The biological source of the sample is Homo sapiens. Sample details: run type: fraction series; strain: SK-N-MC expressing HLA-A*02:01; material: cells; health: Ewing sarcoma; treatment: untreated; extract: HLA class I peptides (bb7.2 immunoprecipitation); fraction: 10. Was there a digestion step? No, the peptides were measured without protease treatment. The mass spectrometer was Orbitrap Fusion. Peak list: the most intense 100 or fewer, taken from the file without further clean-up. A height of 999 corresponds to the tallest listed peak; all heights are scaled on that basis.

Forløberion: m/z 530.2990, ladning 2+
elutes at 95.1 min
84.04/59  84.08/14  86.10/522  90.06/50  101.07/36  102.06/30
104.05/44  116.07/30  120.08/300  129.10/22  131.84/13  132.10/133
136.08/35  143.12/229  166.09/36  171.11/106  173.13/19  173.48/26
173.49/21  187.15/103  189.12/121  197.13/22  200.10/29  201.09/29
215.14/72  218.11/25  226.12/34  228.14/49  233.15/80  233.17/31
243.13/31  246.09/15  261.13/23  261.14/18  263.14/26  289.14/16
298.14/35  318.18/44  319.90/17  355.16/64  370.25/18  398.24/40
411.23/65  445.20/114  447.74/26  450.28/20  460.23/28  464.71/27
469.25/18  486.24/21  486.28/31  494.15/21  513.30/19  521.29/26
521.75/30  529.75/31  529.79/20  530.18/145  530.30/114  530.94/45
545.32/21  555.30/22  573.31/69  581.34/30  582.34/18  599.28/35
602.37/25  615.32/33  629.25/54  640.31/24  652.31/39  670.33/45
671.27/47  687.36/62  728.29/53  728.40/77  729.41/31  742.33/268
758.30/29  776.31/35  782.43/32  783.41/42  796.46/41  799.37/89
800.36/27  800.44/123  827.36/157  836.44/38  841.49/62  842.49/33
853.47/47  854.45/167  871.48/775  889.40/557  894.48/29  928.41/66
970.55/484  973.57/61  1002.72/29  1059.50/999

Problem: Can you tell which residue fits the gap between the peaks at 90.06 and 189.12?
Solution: With a residue mass of 99.07, valine (V) matches the gap of 99.06.

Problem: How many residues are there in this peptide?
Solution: The peptide is 11 residues long.

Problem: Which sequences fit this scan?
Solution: TLMNLGGLAVA
Posterior probability: 99%

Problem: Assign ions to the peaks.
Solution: 90.06: y1, 189.12: y2, 215.14: b2, 460.23: b4, 573.31: b5, 687.36: b7, 800.44: b8, 871.48: b9, 970.55: b10, 171.11: y2-18, 197.13: b2-18, 555.30: b5-18, 670.33: b7-17, 782.43: b8-18, 783.41: b8-17, 853.47: b9-18, 854.45: b9-17, 187.15: a2, 545.32: a5, 530.30: precursor^2, 228.14: internal-LGG, 86.10: imm. L/I, 104.05: imm. M

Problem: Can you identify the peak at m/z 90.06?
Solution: Ion y1 is the peak at m/z 90.06: the last residue (A), charge 1+.